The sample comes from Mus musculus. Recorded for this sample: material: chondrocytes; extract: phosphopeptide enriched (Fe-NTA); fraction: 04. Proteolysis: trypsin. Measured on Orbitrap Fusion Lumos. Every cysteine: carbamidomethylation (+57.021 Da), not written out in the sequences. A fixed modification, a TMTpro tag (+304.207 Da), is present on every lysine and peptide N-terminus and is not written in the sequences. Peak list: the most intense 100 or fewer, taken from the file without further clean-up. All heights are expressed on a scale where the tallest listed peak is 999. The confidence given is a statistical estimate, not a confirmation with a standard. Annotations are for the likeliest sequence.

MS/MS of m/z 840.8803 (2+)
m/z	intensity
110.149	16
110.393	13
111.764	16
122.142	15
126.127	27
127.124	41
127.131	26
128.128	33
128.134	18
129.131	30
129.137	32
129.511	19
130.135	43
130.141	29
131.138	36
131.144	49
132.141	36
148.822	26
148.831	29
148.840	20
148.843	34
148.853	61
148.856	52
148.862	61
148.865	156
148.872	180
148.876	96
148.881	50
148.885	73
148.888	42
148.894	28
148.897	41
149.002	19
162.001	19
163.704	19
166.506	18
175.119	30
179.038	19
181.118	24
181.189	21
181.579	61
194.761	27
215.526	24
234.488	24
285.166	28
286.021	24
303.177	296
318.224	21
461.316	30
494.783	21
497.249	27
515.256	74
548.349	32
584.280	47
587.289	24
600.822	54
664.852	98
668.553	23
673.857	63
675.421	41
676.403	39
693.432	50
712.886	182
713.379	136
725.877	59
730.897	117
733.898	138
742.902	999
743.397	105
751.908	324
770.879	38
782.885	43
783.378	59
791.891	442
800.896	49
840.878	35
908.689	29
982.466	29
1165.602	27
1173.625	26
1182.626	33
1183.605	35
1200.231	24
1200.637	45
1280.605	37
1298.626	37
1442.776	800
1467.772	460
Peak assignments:
  791.89 precursor-H3PO4++
  303.18 y2
  515.26 y4
  131.14 tag reporter
  584.28 y5-H3PO4
  130.14 tag reporter
  127.12 tag reporter
  676.40 b3
  1280.61 b8-H3PO4
  132.14 tag reporter
  131.14 tag reporter
  840.88 precursor++
  128.13 tag reporter
  548.35 b2
  129.14 tag reporter
  129.13 tag reporter
  175.12 y1
  461.32 b1
  130.14 tag reporter
  285.17 y2-H2O
  497.25 y4-H2O
  126.13 tag reporter
  127.13 tag reporter
  128.13 tag reporter
Assignment: RSQS(ph)RS(ph)PDQR 0.98
Mods: phosphorylation on S4 and phosphorylation on S6 | Explained intensity: 22% | Cleavages seen: 6 of 9 | Organism: Mus musculus | Measured neutral mass: 1679.746 Da